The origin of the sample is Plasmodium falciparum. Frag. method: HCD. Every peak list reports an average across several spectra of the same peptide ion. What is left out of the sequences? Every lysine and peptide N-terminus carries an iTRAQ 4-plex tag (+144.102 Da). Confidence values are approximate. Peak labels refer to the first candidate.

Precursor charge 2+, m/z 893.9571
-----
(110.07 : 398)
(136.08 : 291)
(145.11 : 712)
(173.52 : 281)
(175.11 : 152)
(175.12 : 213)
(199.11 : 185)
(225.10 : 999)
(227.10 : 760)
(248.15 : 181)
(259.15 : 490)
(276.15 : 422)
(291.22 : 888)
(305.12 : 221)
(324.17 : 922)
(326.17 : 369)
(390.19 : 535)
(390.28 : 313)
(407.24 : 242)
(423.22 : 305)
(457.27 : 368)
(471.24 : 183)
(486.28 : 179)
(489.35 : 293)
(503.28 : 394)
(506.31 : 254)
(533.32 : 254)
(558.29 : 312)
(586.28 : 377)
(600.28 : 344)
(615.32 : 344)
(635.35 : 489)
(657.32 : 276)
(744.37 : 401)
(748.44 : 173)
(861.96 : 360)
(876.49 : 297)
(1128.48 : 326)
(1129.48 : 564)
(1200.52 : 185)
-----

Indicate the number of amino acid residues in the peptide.
Its length is 13 residues.

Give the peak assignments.
y1 +K	291.22
y2 +V	390.28
y3 +V	489.35
b1 +N	259.15
b2 +M	390.19
b3 +I	503.28
precursor-CH4SO²⁺	861.96
intact tag	145.11

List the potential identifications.
* NMITGNNFM[+15.9949]DVVK [99%]

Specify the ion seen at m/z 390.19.
Peak m/z 390.19 -> b2: the first 2 residues (NM), charge 1+.